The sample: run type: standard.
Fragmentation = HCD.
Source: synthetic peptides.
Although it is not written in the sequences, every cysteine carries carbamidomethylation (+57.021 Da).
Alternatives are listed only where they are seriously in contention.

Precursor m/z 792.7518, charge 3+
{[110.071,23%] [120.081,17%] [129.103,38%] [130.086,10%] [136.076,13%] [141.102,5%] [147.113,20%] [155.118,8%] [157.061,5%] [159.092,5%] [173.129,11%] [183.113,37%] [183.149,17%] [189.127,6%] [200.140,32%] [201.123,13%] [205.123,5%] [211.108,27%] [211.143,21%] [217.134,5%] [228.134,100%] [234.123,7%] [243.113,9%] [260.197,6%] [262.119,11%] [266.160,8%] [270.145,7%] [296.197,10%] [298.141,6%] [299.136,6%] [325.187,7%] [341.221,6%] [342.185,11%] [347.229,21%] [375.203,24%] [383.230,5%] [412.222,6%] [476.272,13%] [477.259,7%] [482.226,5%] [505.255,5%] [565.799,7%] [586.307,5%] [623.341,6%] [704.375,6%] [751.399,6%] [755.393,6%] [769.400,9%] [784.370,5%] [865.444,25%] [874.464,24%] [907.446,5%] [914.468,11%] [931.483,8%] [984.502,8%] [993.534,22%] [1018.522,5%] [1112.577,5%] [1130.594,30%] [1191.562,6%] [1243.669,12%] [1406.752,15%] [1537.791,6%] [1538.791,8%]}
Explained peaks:
147.113	y1 +K
260.197	y2 +L
347.229	y3 +S
476.272	y4 +E
623.341	y5 +F
751.399	y6 +Q
865.444	y7 +N
993.534	y8 +K
1130.594	y9 +H
565.799	y9^2+
1243.669	y10 +L
1406.752	y11 +Y
1537.791	y12 +M
769.400	y12^2+
874.464	y14^2+ +PL
931.483	y15^2+ +N
1018.522	y17^2+ +SS
228.134	b2 +LN
341.221	b3 +L
129.103	y1-H2O
130.086	y1-NH3
1112.577	y9-H2O
211.108	b2-NH3
200.140	a2
173.129	LS-CO internal
183.113	LS-H2O internal
183.149	PL-CO internal
201.123	LS internal
211.143	PL internal
266.160	HK internal
299.136	SNP internal
325.187	NPL internal
342.185	PLM internal
412.222	SNPL internal
755.393	PLMYLH internal
110.071	imm. H
120.081	imm. F
136.076	imm. Y
1538.791	y12 isotope
Shortlist:
#1 LNLSSNPLMYLHKNQFESLK	99%
Formula: C107H170N28O31S
Mass error: +1.2 ppm
Explained intensity: 78%
Bond coverage: 16 of 19
Measured neutral mass: 2375.234 Da
Residues whose order the peaks leave open: L1-N2, P7-L8